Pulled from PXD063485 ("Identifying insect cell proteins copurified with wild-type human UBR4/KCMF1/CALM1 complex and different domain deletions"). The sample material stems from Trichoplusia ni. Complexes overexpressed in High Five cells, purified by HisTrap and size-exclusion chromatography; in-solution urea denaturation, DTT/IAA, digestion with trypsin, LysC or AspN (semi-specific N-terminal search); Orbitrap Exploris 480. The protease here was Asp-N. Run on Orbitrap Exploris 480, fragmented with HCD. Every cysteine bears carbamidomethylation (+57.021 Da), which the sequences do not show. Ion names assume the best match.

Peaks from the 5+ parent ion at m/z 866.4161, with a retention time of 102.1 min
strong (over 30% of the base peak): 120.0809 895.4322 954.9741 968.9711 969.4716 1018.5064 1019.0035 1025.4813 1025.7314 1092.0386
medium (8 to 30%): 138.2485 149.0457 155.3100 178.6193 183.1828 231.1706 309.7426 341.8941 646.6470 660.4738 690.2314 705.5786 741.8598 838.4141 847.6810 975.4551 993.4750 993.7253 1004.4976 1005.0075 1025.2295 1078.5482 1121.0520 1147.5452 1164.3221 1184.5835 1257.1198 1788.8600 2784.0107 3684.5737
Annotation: imm(F) = 120.0809, y2+ = 231.1706, b15++ = 838.4141, b16++ = 895.4322, b17++ = 968.9711, b17++ isotope = 969.4716, b18++ = 1018.5064, b18++ isotope = 1019.0035, b19++ = 1092.0386, b21++ = 1184.5835
Leading candidate: DSVRSGPYGQLFRPDNFVFGQSGAGNNWAKGHYTEGAELV (low)
Measured neutral mass: 4327.044 Da